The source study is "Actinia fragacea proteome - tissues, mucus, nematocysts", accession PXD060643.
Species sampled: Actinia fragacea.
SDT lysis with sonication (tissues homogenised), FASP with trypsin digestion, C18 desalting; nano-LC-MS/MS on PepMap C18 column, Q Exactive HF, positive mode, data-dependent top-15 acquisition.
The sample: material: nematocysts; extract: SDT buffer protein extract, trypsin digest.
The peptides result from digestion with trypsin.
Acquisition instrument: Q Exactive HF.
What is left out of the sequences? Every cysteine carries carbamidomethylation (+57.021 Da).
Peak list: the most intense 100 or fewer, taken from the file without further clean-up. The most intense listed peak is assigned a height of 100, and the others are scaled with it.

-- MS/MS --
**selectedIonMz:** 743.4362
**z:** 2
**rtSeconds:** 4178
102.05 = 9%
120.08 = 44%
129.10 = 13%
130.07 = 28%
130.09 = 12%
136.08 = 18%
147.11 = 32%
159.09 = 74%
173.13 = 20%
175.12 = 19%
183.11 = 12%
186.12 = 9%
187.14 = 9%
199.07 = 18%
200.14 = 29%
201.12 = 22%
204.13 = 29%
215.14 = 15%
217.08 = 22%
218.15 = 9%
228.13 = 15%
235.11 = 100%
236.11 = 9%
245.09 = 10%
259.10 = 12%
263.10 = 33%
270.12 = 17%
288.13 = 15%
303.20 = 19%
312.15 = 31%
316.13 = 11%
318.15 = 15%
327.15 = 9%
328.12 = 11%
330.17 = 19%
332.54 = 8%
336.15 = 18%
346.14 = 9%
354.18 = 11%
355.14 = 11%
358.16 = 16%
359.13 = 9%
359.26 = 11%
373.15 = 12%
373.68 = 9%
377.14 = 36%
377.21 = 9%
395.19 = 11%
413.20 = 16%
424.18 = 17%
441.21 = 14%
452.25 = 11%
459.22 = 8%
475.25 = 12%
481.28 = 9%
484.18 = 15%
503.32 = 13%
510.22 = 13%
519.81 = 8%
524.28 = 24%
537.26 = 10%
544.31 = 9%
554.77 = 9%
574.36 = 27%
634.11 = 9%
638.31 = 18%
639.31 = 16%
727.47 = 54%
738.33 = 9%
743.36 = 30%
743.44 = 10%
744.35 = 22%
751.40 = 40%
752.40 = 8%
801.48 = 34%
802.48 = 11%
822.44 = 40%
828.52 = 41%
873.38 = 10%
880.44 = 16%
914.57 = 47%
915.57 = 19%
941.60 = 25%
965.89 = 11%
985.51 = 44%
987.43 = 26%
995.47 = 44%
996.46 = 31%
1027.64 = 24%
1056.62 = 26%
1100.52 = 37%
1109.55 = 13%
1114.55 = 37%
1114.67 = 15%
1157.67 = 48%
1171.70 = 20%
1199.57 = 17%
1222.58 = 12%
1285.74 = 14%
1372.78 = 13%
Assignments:
147.11  y1 +K
204.13  y2 +G
303.20  y3 +V
503.32  y5 +SI
574.36  y6 +A
801.48  y8 +NI
914.57  y9 +I
1027.64  y10 +I
1114.67  y11 +S
1171.70  y12 +G
1285.74  y13 +N
1372.78  y14 +S
201.12  b2 +IS
459.22  b5 +NGS
129.10  y1-H2O
130.09  y1-NH3
186.12  y2-H2O
183.11  b2-H2O
354.18  b4-H2O
441.21  b5-H2O
173.13  a2
743.44  precursor++
802.48  y8 13C
915.57  y9 13C
Top hit: ISNGSIINIASIVGK [99%]
Modified residues: none
Formula: C65H116N18O21
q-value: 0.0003
Probable second peptide in the scan: EGWEYANLFTTR (2+), giving y1 175.12, b3 373.15, y3 377.21, y4 524.28, y7 822.44, y8 985.51, y9 1114.55